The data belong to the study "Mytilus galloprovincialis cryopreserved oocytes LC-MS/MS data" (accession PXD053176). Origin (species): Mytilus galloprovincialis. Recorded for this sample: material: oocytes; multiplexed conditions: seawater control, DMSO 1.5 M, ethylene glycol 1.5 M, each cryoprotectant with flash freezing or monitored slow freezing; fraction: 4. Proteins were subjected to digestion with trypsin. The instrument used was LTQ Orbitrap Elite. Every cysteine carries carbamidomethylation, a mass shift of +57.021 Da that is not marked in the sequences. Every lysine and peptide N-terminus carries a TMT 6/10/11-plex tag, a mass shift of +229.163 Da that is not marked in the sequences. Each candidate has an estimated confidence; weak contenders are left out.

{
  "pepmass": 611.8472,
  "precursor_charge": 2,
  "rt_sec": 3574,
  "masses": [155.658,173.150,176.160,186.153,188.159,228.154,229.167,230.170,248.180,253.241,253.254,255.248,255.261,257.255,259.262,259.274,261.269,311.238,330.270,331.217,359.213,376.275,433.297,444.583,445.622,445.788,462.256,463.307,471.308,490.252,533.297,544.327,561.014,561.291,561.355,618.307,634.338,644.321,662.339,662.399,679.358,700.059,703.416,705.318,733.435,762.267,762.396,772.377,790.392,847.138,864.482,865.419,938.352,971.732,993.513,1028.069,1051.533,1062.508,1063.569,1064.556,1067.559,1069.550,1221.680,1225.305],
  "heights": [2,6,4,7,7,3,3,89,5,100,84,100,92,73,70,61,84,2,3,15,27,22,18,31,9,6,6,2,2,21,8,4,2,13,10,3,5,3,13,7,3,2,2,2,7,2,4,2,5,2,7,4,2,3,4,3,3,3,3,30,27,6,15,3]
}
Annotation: y1 = 376.275, y2 = 433.297, y3 = 561.355, y4 = 662.399, y5 = 733.435, y6 = 864.482, b1 = 359.213, b2 = 490.252, b3 = 561.291, b4 = 662.339, b5 = 790.392, y3-17 = 544.327, b4-18 = 644.321, b5-18 = 772.377, a1 = 331.217, a2 = 462.256, a3 = 533.297, a4 = 634.338, a5 = 762.396, whole tag = 230.170
ID: EMATQGK
Reliability: confident, 99%
Chemical formula: C46[13C]8H93N11[15N]2O16S | Cleavages seen: 6 of 6 | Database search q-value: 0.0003 | Precursor neutral mass: 1221.680 Da